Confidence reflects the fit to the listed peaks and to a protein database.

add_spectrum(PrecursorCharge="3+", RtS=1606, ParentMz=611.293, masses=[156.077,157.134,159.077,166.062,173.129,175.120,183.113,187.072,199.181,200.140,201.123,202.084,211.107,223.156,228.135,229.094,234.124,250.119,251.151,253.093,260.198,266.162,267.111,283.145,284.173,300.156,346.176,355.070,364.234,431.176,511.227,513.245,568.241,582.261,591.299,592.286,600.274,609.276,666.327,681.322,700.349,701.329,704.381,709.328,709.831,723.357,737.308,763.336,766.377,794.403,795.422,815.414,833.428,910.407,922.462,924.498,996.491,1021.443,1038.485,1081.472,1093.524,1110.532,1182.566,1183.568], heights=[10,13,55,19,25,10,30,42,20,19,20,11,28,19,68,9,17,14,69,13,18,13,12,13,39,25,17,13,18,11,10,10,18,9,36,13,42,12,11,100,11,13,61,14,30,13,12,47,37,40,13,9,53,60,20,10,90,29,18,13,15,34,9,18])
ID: LHLSDDIQFYSNDHK (0.99)
Mods: none; Molecular formula: C81H118N22O27; Observed mass: 1830.857 Da; Order taken from the database: L1-H2, S4-D6, N12-D13, H14-K15
Assigned peaks:
223.156,a2
251.151,b2
266.162,y2-H2O
284.173,y2
364.234,b3
431.176,internal-LSDD
511.227,y8-NH3²⁺
513.245,y4
582.261,y5-H2O
600.274,y5
681.322,b6
763.336,y6
794.403,b7
910.407,y7
922.462,b8
1021.443,y8-NH3

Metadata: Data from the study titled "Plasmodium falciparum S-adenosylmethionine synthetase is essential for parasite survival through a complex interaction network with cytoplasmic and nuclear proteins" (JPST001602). Recorded for this sample: organism: Plasmodium falciparum; strain: NF54; extract: streptavidin pull-down of biotinylated proteins; method: nanoLC-MS/MS Orbitrap Exploris 480 DDA positive mode. Digestion: trypsin. Fragmented using HCD.